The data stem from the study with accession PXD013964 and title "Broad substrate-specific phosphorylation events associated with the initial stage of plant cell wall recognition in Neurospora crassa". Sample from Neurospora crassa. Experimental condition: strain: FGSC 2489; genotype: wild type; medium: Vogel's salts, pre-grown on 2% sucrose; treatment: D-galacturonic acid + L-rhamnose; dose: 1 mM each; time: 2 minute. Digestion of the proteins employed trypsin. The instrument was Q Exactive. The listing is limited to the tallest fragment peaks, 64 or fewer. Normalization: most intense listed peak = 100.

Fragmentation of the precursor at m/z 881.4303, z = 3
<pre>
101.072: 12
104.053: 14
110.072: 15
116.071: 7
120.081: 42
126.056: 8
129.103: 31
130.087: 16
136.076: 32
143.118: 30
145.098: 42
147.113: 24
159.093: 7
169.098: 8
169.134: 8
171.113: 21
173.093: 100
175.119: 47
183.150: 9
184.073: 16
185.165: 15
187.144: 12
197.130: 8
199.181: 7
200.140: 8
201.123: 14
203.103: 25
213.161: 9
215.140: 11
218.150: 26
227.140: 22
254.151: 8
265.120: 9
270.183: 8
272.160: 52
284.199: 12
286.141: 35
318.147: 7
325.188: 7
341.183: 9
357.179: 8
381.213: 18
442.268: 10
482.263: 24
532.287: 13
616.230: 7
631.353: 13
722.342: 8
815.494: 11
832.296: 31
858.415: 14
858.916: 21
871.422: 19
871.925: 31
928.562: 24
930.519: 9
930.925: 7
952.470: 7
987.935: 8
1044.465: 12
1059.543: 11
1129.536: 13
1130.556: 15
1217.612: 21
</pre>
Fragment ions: 147.11 y1 | 218.15 y2 | 381.21 y3 | 482.26 y4 | 722.34 y12^2 | 987.94 y17^2 | 1044.47 y18^2 | 1129.54 y20^2 | 173.09 b2 | 272.16 b3 | 442.27 b5 | 129.10 y1-18 | 130.09 y1-17 | 200.14 y2-18 | 201.12 y2-17 | 254.15 b3-18 | 145.10 a2 | 270.18 internal VLG | 284.20 internal AVL | 104.05 imm. M | 136.08 imm. Y
Candidate: TAVLGLIDTEADERDDTMTITYAK
Certainty: 90%
Calculated monoisotopic mass: 2641.2793 Da | Precursor mass error: -3.9 ppm | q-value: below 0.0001 | Protein: eIF-2-alpha kinase activator GCN1 (NCU05803, Q7S5P0) | Position in protein: 2418-2441 | Species: Neurospora crassa | Measured neutral mass: 2641.269 Da | Order not fixed by the main ion series: T1-A2, D8-D12, E13-I20